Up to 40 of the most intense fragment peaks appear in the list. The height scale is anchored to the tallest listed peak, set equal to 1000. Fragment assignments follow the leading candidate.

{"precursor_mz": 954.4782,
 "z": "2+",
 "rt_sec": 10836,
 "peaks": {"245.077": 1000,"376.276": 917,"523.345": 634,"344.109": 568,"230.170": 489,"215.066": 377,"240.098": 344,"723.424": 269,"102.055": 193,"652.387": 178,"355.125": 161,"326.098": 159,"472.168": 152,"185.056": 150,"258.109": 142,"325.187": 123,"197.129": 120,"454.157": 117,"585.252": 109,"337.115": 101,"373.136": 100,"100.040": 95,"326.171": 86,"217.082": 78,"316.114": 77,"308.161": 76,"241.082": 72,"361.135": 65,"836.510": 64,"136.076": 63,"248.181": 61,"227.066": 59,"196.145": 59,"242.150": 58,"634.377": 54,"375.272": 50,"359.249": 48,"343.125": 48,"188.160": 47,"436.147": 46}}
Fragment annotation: 100.040: b1, 102.055: imm E, 215.066: b2, 217.082: internal DE-CO, 227.066: internal DE-H2O, 230.170: whole tag, 240.098: internal EQ-H2O, 242.150: internal QL, 245.077: internal DE, 258.109: internal EQ, 316.114: a3, 326.098: b3-H2O, 344.109: b3, 355.125: internal DEQ-H2O, 359.249: y1-NH3, 373.136: internal DEQ, 376.276: y1, 454.157: b4-H2O, 472.168: b4, 523.345: y2, 585.252: b5, 634.377: y3-H2O, 652.387: y3, 723.424: y4, 836.510: y5
Top hit: [Acetyl]-GDEQLTEEQIAEFK[TMT6plex]
How sure: 0.99
Modified residues: acetylation on the N-terminus and a TMT 6/10/11-plex tag on K14; Calculated mass: 1906.9363 Da; Mass error: +2.9 ppm; Share of listed intensity explained: 85%; Cleavages seen: 10 of 13; Neutral mass: 1906.942 Da; Stretches of unproven order: T6-Q9

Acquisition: Species of origin: Emiliania huxleyi. Peptides were produced with trypsin as the protease. The spectra come from Q Exactive HF, and fragmentation was by HCD.